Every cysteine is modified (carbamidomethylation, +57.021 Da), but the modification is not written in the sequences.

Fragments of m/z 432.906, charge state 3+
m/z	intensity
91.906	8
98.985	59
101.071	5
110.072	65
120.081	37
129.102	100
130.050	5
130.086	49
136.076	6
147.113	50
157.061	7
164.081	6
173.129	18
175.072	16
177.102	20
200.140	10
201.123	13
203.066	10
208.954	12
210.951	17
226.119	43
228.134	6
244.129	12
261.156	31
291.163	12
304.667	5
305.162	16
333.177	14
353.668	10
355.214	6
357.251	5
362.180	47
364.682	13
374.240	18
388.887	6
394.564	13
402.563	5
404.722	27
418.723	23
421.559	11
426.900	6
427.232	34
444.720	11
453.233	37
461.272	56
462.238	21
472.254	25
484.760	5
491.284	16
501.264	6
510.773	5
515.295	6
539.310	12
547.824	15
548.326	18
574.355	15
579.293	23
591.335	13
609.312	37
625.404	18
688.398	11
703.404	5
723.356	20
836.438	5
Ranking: {"N(+0.98)SIRHNLSLNK": "99%"}
Modifications: deamidation on N1; Chemical formula: C54H93N19O18; Explained intensity: 70%; Bond coverage: 10 of 10; Precursor neutral mass: 1295.696 Da
Fragment matches: [(129.102, "y1-18"), (110.072, "immonium H"), (461.272, "y4"), (147.113, "y1"), (130.086, "y1-17"), (362.180, "b6^2"), (609.312, "b5"), (453.233, "b8-18^2"), (427.232, "parent-17^3"), (261.156, "y2"), (404.722, "y7-17^2"), (472.254, "b4"), (418.723, "b7^2"), (462.238, "b8^2"), (723.356, "b6"), (173.129, "internal SI-28"), (548.326, "y9^2 13C"), (374.240, "y3"), (175.072, "a2"), (305.162, "b5^2"), (491.284, "y8^2"), (547.824, "y9^2"), (574.355, "y5"), (394.564, "y10^3"), (201.123, "internal SI"), (591.335, "y10^2"), (539.310, "y9-17^2"), (244.129, "y2-17"), (688.398, "y6"), (353.668, "b6-17^2"), (200.140, "internal NL-28"), (203.066, "b2"), (426.900, "parent-18^3"), (228.134, "internal NL"), (836.438, "b7")]

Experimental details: Species sampled: Homo sapiens. The sample: strain: U2OS; extract: His10-SUMO-2 conjugate purification (denaturing). Digestion protease: trypsin. Note that fragmentation was by HCD.